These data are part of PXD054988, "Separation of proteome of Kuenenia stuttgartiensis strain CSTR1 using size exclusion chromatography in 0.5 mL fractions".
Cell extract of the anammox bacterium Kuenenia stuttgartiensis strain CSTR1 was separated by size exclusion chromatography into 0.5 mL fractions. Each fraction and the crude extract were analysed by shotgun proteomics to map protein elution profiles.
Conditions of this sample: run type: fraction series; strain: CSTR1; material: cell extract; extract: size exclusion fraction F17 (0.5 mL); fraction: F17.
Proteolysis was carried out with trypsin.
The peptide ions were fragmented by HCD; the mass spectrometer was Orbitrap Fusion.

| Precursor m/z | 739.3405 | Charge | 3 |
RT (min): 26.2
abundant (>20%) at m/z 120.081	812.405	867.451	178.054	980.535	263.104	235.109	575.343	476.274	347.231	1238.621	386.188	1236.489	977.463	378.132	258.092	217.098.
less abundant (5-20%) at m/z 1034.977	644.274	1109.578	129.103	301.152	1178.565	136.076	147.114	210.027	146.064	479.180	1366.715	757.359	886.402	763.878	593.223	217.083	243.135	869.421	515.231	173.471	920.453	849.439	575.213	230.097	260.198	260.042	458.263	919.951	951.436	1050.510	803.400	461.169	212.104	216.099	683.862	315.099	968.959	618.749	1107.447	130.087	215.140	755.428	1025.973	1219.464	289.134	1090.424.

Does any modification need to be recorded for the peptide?
Affirmative: carbamidomethylation on C7.

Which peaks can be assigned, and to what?
147.114: y1 +K
260.198: y2 +I
347.231: y3 +S
476.274: y4 +E
575.343: y5 +V
867.451: y7 +EY
980.535: y8 +I
1109.578: y9 +E
1238.621: y10 +E
1366.715: y11 +K
683.862: y11^2+
763.878: y12^2+ +C(cam)
812.405: y13^2+ +P
869.421: y14^2+ +N
919.951: y15^2+ +T
977.463: y16^2+ +D
1034.977: y17^2+ +D
263.104: b2 +FD
378.132: b3 +D
479.180: b4 +T
593.223: b5 +N
1107.447: b9
1236.489: b10 +E
618.749: b10^2+
129.103: y1-H2O
130.087: y1-NH3
458.263: y4-H2O
849.439: y7-H2O
803.400: y13-H2O^2+
968.959: y16-NH3^2+
1025.973: y17-H2O^2+
461.169: b4-H2O
575.213: b5-H2O
1090.424: b9-NH3
1219.464: b10-NH3
235.109: a2
212.104: internal NP
215.140: internal EI-CO
216.099: internal TN
217.083: internal DT
230.097: internal PC(cam)-CO
243.135: internal EI
258.092: internal PC(cam)
289.134: internal C(cam)K
386.188: internal PC(cam)K
515.231: internal PC(cam)KE
644.274: internal PC(cam)KEE
757.359: internal PC(cam)KEEI
120.081: immonium F
136.076: immonium Y
920.453: y15^2+ iso1

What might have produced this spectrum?
FDDTNPC(cam)KEEIEYVESIK
Probability: 99%